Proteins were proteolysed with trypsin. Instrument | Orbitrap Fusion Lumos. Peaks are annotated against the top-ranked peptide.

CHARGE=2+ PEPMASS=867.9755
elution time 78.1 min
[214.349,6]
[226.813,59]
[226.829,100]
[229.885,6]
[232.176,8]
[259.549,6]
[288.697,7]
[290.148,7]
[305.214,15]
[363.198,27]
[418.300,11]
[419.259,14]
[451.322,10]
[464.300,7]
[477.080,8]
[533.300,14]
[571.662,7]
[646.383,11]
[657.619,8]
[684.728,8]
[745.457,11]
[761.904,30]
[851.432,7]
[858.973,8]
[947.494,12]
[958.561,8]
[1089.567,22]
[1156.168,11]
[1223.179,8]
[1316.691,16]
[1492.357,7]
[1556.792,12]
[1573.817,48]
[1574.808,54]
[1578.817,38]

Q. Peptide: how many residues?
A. The peptide is 13 residues long.

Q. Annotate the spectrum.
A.
- 363.198: y3 +TSR
- 947.494: y8
- 1089.567: y10 +AA
- 1316.691: y12 +NI
- 419.259: b1 +[+304.2071]-N
- 533.300: b2 +N
- 646.383: b3 +I
- 958.561: b7
- 858.973: precursor-H2O(2+)
- 305.214: whole tag

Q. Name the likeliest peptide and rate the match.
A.
1. [+304.2071]-NNIAAGLIWDTSR (99%)